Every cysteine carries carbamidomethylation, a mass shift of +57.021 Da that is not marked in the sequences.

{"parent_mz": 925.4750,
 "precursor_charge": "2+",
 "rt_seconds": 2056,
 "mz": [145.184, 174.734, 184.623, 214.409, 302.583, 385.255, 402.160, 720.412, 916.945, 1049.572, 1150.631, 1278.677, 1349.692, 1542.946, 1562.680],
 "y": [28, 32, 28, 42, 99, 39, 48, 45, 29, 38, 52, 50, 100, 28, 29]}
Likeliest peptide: NATDVAQTDLTPTHPIR
Reliability: 90%
Formula: C78H128N24O28 | Calculated monoisotopic mass: 1848.9330 Da | Error: +1.3 ppm | Intensity explained: 32% | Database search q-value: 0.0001
Ions assigned: {"385.255": "y3", "720.412": "y6", "1049.572": "y9", "1278.677": "y11", "402.160": "b4"}

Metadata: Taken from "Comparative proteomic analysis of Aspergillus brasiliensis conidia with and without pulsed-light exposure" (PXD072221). Taxonomy: Aspergillus brasiliensis CBS 101740. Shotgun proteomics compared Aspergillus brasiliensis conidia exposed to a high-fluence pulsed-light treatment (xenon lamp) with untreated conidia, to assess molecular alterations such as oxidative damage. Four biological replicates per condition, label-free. Proteins briefly migrated in SDS-PAGE, excised as a single band, cysteines alkylated, trypsin digested; label-free LC-MS/MS on a Q Exactive HF. Recorded for this sample: strain: CBS 101740; material: conidia; treatment: untreated control; dose: 0 J/cm2. Enzyme used for proteolysis: trypsin. The mass spectrometer used for acquisition was Q Exactive HF.